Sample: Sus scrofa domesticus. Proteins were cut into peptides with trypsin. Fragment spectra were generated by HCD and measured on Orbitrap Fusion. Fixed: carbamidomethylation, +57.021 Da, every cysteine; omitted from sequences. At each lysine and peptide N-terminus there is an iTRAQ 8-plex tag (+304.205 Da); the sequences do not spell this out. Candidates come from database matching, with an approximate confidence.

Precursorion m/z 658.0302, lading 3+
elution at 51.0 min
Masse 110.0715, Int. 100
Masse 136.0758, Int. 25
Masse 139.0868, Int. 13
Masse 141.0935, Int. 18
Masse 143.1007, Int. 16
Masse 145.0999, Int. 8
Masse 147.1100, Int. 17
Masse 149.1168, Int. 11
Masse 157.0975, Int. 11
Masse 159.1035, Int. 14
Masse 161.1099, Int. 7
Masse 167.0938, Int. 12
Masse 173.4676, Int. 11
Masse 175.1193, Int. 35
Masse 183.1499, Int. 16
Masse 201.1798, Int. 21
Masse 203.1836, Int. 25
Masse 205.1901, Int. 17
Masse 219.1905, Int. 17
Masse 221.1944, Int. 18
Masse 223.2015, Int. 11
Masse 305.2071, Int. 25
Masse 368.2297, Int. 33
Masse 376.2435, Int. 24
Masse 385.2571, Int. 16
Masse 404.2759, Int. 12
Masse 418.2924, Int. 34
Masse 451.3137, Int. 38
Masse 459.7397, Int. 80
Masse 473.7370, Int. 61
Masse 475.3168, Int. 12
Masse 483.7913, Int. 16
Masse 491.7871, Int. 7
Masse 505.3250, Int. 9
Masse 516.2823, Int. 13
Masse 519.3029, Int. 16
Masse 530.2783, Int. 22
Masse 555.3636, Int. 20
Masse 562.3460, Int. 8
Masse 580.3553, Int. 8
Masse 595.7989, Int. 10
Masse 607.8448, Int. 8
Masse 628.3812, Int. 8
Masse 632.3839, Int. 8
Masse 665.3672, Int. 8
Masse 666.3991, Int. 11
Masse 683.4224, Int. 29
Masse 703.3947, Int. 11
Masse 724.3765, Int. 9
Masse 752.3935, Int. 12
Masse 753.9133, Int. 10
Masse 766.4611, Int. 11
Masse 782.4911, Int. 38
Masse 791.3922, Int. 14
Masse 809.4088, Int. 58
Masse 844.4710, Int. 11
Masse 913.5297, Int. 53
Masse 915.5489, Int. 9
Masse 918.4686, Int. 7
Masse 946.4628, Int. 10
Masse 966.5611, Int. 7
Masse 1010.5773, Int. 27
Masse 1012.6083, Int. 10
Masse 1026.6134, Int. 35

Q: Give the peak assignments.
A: y1 +R (175.1193), y3 +PI (385.2571), y5 +GL (555.3636), y6 +Q (683.4224), y7 +V (782.4911), y8 +M (913.5297), y9 +L (1026.6134), b1 +I (418.2924), b2 +S (505.3250), b3 +C (665.3672), b4 +S (752.3935), b5 +G (809.4088), b6 +H (946.4628), b6^2+ (473.7370), b7^2+ +L (530.2783), b8^2+ +M (595.7989), y3-NH3 (368.2297), y6-NH3 (666.3991), b5-H2O (791.3922), Imm-H (110.0715)

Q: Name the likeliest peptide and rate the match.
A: ISCSGHLMVQGLPIR
Confidence: 0.99

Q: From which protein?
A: Myopalladin (MYPN, A0A8D0W447), residues 1028 to 1042; number of other genes with the same peptide: 1.

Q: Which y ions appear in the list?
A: y1, y3, y5, y6, y7, y8 and y9.

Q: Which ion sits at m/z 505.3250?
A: The peak at m/z 505.3250 is assigned to b2, which represents the first 2 residues (IS), charge 1+.